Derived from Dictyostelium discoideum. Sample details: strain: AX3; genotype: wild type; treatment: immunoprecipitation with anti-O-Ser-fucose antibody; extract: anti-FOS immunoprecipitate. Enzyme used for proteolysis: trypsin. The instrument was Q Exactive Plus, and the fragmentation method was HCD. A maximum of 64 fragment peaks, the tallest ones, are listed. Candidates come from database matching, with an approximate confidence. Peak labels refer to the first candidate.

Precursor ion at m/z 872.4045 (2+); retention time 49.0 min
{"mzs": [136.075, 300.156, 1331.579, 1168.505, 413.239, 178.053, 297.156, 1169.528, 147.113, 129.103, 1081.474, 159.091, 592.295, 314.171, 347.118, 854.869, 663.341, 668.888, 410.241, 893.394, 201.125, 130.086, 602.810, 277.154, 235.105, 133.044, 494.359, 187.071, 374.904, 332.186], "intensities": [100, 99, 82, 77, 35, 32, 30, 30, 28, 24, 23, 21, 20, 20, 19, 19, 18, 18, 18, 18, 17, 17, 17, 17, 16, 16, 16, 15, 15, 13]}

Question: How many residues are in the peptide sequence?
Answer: It contains 14 residues.

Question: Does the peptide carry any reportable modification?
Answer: The answer is yes: carbamidomethylation on C11.

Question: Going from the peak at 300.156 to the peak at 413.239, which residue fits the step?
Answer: Gap: 113.083 | Match: leucine or isoleucine (L/I) | Residue mass: 113.084

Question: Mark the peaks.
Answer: y(1) +K = 147.113; y(4) +C[Carbamidomethyl]WV = 592.295; y(6) +WD = 893.394; y(8) +ST = 1081.474; y(9) +S = 1168.505; y(10) +Y = 1331.579; b(2) +AD = 187.071; b(3) +I = 300.156; b(4) +L = 413.239; b(6) +YS = 663.341; y(1)-H2O = 129.103; y(1)-NH3 = 130.086; LY internal = 277.154; C[Carbamidomethyl]W internal = 347.118; Imm-C(cam) = 133.044; Imm-Y = 136.075; Imm-W = 159.091

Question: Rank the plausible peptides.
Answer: ADILYSSTWDC[Carbamidomethyl]WVK
How sure: 0.99
Runners-up: -

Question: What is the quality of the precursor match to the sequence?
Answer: Compared with the calculated m/z (872.4060), the error amounts to -1.7 ppm.

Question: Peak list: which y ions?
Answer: y1, y4, y6, y8, y9 and y10.

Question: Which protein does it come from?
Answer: Mitochondrial substrate carrier family protein ancA (ancA, O97470), residues 249 to 262.

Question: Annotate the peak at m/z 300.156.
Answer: Ion b(3) is the peak at m/z 300.156: the first 3 residues (ADI), charge 1+.